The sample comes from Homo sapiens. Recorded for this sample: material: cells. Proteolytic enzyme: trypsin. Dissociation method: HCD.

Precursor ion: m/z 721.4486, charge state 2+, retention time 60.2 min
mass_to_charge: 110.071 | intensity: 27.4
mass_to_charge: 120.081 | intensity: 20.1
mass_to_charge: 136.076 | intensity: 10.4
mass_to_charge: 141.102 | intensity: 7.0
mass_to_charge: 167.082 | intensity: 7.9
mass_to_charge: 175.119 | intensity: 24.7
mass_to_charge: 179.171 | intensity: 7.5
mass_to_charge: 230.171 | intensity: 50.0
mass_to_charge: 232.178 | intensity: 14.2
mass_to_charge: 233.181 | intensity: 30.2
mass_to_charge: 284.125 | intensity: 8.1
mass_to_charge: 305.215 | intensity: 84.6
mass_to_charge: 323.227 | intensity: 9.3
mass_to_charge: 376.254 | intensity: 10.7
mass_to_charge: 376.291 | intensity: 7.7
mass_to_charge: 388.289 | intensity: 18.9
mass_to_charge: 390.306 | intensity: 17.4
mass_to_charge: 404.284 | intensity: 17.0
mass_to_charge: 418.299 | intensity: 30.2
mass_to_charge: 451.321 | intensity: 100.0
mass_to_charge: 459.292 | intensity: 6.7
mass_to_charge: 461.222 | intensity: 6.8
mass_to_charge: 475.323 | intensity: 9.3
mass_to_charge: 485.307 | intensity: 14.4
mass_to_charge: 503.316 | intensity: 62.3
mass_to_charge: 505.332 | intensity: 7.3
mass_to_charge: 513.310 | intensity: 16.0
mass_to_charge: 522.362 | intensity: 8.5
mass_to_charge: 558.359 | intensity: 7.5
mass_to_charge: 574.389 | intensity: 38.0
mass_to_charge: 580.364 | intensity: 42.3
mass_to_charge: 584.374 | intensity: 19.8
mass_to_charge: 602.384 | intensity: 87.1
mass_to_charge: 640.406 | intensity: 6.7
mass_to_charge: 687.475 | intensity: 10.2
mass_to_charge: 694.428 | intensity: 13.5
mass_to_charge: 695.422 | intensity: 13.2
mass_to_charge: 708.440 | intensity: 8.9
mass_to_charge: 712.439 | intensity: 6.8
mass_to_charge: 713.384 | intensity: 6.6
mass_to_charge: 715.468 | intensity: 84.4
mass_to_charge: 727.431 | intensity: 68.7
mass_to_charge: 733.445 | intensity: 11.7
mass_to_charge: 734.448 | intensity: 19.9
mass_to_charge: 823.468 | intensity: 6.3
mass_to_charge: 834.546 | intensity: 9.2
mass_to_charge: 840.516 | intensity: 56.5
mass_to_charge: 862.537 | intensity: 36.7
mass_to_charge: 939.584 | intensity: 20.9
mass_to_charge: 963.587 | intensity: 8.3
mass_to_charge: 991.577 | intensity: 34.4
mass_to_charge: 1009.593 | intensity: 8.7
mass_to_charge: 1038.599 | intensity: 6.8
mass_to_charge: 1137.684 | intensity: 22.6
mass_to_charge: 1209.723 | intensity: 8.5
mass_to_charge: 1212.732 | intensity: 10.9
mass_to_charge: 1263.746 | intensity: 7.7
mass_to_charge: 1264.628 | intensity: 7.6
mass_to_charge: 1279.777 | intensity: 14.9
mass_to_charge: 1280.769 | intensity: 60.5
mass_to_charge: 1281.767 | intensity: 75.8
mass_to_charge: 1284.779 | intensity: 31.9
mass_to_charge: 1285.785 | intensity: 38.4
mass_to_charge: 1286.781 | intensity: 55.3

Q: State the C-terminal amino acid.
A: K, that is, lysine.

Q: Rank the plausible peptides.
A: (+304.21)-PTVLFEK(+304.21)
Match confidence: confident

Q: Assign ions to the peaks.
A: 451.321 = y1 | 580.364 = y2 | 727.431 = y3 | 840.516 = y4 | 939.584 = y5 | 503.316 = b2 | 602.384 = b3 | 715.468 = b4 | 862.537 = b5 | 991.577 = b6 | 485.307 = b2-18 | 584.374 = b3-18 | 475.323 = a2 | 574.389 = a3 | 687.475 = a4 | 834.546 = a5 | 963.587 = a6 | 712.439 = prec-18^2 | 120.081 = F immonium | 305.215 = tag ion

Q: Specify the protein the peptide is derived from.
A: Microtubule-associated protein 1S (MAP1S, Q66K74), residues 381 to 387.

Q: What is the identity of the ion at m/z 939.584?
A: m/z 939.584 is labelled y5, which refers to the last 5 residues (VLFEK), charge 1+.

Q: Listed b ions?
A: b2, b3, b4, b5 and b6.

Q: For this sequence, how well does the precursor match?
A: Taking 721.4491 as the calculated m/z, the error equals -0.8 ppm.